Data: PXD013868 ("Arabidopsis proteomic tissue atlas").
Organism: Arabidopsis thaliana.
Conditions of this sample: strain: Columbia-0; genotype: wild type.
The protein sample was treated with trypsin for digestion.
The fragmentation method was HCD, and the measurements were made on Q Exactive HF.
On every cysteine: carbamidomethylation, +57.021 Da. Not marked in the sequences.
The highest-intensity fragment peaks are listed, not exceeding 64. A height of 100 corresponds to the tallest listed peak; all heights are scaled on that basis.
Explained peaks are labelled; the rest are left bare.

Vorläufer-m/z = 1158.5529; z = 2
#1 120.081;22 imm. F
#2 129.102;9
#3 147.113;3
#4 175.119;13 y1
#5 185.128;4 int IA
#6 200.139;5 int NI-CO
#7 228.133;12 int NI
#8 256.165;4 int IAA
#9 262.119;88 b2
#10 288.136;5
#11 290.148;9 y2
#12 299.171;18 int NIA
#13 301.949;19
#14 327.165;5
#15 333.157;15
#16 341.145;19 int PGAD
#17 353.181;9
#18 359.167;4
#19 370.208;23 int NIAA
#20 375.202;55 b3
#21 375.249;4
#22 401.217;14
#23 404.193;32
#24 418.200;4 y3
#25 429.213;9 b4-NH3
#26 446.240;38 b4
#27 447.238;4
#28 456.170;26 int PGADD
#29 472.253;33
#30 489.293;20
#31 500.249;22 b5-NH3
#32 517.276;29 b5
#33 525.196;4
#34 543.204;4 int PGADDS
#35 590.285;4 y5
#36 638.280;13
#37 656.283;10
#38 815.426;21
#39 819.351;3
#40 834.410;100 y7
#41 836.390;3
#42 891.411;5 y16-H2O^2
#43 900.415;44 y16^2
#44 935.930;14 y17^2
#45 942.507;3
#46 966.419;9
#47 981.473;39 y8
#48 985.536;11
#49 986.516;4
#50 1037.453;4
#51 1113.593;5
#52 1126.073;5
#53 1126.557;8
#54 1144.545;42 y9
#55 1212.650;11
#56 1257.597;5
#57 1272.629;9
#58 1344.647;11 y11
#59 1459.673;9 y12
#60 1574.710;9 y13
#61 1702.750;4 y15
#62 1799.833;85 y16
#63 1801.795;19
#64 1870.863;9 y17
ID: FNIAAPGADDSIYFPFTAQDR
Match probability: 99%
PTMs: none
Formula: C106H150N26O33
Calculated monoisotopic mass: 2315.0859 Da
Precursor mass error: +2.3 ppm
Matched intensity: 71%
Backbone bonds with an ion: 15 of 20
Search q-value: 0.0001
Observed mass: 2315.091 Da
Order not shown by the fragments: F1-N2, G7-A8, S11-I12, P15-F16, T17-A18